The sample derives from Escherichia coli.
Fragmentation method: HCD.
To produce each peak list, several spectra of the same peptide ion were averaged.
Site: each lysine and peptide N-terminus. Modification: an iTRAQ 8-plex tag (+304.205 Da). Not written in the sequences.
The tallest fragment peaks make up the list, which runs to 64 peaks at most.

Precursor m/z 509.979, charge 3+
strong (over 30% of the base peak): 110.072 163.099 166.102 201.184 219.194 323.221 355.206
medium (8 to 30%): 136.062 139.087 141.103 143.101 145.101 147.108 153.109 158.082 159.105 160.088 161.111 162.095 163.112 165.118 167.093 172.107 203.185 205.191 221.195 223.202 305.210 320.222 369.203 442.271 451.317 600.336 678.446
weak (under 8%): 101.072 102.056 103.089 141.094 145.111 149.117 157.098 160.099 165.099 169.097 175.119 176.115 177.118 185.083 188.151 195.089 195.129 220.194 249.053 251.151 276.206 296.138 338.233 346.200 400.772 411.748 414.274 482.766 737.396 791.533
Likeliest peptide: HTGHIGGIK (0.99)
Chemical formula: C54[13C]14H114N20[15N]2O17 | Calculated monoisotopic mass: 1526.9143 Da | Intensity explained: 24% | Backbone bonds with an ion: 6 of 8 | Species: Escherichia coli | Residues the ladder does not order: T2-G3
Identified fragments: immonium H (110.072), int TGH (296.138), tag ion (305.210), b4^2 (369.203), a1 (414.274), b1 (442.271), y1 (451.317), b7^2 (482.766), b3 (600.336), y4 (678.446), b4 (737.396), y5 (791.533)